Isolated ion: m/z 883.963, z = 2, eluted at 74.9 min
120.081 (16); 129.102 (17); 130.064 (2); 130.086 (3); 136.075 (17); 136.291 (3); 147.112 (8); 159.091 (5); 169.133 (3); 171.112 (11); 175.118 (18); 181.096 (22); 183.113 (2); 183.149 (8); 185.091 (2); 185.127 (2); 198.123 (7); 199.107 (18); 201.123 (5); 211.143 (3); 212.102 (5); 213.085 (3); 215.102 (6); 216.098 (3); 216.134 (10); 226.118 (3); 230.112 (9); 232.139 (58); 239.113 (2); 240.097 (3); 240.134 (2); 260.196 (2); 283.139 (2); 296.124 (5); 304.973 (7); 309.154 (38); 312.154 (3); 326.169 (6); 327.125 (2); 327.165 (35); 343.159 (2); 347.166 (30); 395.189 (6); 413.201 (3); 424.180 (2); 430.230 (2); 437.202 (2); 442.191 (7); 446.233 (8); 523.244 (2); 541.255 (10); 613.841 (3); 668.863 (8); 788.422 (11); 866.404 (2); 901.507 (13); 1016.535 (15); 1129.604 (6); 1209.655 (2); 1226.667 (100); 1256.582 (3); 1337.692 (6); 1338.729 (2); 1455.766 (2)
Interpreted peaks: 175.118 -> y1+ +R, 232.139 -> y2+ +G, 347.166 -> y3+ +N[Deamidated], 446.233 -> y4+ +V, 788.422 -> y7+ +TQL, 901.507 -> y8+ +L, 1016.535 -> y9+ +D, 1226.667 -> y11+ +PI, 613.841 -> y11++, 1455.766 -> y13+ +TQ, 215.102 -> b2+ +VD, 312.154 -> b3+ +P, 413.201 -> b4+ +T, 541.255 -> b5+ +Q, 1337.692 -> y12-NH3+, 668.863 -> y12-H2O++, 395.189 -> b4-H2O+, 523.244 -> b5-H2O+, 171.112 -> PT-CO internal, 181.096 -> PT-H2O internal, 183.149 -> PI-CO internal, 185.091 -> DP-CO internal, 198.123 -> QP-CO internal, 199.107 -> PT internal, 211.143 -> PI internal, 212.102 -> TQ-H2O internal, 213.085 -> DP internal, 226.118 -> QP internal, 230.112 -> TQ internal, 309.154 -> PTQ-H2O internal, 326.169 -> PID internal, 327.165 -> PTQ internal, 442.191 -> DPTQ internal
Sequences that fit: {"VDPTQPIDLTQLVN[Deamidated]GR": "99%"}
Modifications: deamidation on N14; Bond coverage: 11 of 15; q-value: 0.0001; From protein: Large ribosomal subunit protein uL15m (Mrpl15, Q9CPR5); Position in protein: 109-124; Taxon: Mus musculus; Residues whose order the peaks leave open: V1-D2, P6-I7, T10-L12

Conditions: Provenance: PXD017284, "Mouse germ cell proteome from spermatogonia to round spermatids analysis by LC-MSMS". Sample from Mus musculus. Conditions of this sample: material: male germ cells; fraction: fraction 2. The digestion used trypsin. Instrument: Q Exactive HF; fragmentation: HCD.